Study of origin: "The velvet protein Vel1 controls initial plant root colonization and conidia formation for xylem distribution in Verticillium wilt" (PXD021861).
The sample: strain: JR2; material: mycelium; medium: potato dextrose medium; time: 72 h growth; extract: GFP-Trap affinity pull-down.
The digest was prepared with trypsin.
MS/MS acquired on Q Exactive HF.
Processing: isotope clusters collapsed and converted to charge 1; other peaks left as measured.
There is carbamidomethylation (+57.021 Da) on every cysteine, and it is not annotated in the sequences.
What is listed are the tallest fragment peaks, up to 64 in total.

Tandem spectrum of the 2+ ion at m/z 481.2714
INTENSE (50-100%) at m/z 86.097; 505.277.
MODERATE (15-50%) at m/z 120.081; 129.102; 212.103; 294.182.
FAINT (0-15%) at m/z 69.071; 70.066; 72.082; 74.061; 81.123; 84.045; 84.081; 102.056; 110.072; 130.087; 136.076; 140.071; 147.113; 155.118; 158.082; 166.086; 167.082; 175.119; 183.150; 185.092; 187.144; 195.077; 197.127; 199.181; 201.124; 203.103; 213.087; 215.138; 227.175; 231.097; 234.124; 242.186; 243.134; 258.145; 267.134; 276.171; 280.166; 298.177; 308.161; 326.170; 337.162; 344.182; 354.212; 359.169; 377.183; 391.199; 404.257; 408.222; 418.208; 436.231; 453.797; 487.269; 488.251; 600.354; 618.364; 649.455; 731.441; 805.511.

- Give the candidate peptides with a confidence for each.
  ETLLPNFK
Match probability: 0.99

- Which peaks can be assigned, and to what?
  imm. P (70.066), imm. T (74.061), imm. E-H2O (84.045), imm. K-NH3 (84.081), imm. L/I (86.097), a1 (102.056), imm. F (120.081), y1-H2O (129.102), y1-NH3 (130.087), y1 (147.113), int(TL-CO) (187.144), int(TL-H2O) (197.127), int(LL-CO) (199.181), a2 (203.103), int(PN) (212.103), b2-H2O (213.087), int(TL) (215.138), int(LL) (227.175), b2 (231.097), y2-H2O (276.171), y2 (294.182), b3-H2O (326.170), b3 (344.182), int(PNF) (359.169), y3-NH3 (391.199), y3 (408.222), y4-H2O (487.269), y4-NH3 (488.251), y4 (505.277), y5 (618.364), y6 (731.441)

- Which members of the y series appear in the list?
  y1, y2, y3, y4, y5 and y6.